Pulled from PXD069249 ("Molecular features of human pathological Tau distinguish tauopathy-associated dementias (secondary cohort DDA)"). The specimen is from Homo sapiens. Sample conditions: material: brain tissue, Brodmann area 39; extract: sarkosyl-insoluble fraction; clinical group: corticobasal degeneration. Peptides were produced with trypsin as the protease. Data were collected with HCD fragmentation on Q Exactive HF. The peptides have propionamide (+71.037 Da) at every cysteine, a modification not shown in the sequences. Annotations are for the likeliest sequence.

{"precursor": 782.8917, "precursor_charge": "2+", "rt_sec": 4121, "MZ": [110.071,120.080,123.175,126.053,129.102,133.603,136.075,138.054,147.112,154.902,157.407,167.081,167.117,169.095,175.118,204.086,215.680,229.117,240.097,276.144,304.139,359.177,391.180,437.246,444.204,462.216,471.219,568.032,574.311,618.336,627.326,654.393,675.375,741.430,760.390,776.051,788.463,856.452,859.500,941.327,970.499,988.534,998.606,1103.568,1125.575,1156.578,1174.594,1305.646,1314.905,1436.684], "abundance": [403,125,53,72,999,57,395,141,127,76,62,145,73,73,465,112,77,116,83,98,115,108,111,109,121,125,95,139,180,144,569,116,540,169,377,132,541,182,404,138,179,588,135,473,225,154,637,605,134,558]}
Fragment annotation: 175.118 -> y_1; 675.375 -> y_7; 788.463 -> y_8; 859.500 -> y_9; 988.534 -> y_10; 1103.568 -> y_11; 1174.594 -> y_12; 1305.646 -> y_13; 1436.684 -> y_14; 391.180 -> b_3; 462.216 -> b_4; 1156.578 -> y_12-H2O; 444.204 -> b_4-H2O
Proposed peptide: KMMADEALGSGLVSR (secure, 99%)
PTMs: none | Chemical formula: C64H113N19O22S2 | Precursor mass error: -3.9 ppm | Bonds covered: 9 of 14 | From protein: Delta(3,5)-Delta(2,4)-dienoyl-CoA isomerase, mitochondrial (ECH1, Q13011) | Residues: 231-245 | Protein's organism: Homo sapiens | Precursor neutral mass: 1563.769 Da | Order not shown by the fragments: G9-S14